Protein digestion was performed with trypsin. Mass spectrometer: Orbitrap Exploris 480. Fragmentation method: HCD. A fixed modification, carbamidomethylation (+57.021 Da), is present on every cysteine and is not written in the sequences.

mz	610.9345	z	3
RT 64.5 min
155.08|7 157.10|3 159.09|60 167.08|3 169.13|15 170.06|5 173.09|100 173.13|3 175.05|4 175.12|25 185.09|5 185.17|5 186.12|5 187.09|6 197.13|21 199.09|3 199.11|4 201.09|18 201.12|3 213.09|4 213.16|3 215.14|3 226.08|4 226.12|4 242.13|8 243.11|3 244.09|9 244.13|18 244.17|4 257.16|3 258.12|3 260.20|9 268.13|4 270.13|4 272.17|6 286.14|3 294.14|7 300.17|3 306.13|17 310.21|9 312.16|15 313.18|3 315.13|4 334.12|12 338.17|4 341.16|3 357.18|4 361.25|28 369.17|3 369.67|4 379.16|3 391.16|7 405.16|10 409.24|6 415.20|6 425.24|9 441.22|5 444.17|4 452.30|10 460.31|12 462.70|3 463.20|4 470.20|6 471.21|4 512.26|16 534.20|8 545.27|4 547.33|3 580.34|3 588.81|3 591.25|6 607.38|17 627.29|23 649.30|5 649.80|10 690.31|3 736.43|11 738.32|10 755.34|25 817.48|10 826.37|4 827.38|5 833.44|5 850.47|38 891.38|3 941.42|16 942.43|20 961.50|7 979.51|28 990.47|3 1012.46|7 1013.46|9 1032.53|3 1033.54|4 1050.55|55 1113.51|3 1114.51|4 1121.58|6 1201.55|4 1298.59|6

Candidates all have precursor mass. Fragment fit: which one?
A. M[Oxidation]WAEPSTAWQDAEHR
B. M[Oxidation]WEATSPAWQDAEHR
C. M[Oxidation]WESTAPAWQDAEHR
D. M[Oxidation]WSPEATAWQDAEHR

A, namely M[Oxidation]WAEPSTAWQDAEHR. Matches among the b and y ions: 13 for A, 11 for B, 9 for C and 10 for D.

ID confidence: very strong, 99%
Matched peaks: 159.09 W immonium | 175.12 y1+ | 268.13 int(PST-H2O) | 270.13 b2-CH4SO+ | 286.14 int(PST) | 306.13 a2+ | 315.13 int(QDA) | 334.12 b2+ | 341.16 b3-CH4SO+ | 357.18 int(PSTA) | 369.17 y6-H2O++ | 405.16 b3+ | 441.22 y3+ | 444.17 int(QDAE) | 462.70 y7-NH3++ | 471.21 y7++ | 512.26 y4+ | 534.20 b4+ | 627.29 y5+ | 649.30 y11++ | 738.32 y6-NH3+ | 755.34 y6+ | 826.37 b8-CH4SO+ | 941.42 y7+ | 1012.46 y8+ | 1013.46 y8+ 13C | 1113.51 y9+ | 1114.51 y9+ 13C